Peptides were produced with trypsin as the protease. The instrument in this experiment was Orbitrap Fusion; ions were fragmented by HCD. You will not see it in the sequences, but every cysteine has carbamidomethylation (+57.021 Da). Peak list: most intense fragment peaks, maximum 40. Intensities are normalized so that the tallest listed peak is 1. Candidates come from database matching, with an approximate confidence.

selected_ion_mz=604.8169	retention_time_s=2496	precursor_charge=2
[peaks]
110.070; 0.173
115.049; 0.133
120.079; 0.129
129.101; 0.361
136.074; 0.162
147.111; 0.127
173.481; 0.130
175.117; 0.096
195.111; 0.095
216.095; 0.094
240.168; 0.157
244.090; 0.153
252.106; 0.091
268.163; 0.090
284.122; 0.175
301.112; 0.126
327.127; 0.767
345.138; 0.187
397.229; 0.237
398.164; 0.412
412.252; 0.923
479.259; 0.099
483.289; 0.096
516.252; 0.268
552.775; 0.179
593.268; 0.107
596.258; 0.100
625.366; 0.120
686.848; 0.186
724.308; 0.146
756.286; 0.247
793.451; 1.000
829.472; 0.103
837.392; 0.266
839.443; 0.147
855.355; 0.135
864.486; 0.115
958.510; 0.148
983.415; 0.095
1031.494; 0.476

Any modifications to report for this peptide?
Yes, as follows: carbamylation on the N-terminus.

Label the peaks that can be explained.
b1 at 115.049, y1-18 at 129.101, y1 at 147.111, PP internal at 195.111, a2 at 216.095, b2 at 244.090, b3-18 at 327.127, b3 at 345.138, y9(2+) at 397.229, b4-18 at 398.164, y4 at 412.252, PAAAAP internal at 479.259, y5 at 483.289, y7 at 625.366, y9 at 793.451, y10 at 864.486

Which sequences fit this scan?
[Carbamyl]-AETAPAAAAPPAK (0.90)

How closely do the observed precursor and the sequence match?
-0.4 ppm, based on a calculated m/z of 604.8171.

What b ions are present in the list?
b1, b2 and b3.

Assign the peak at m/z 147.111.
The peak at m/z 147.111 comes from y1, that is, the last residue (K), charge 1+.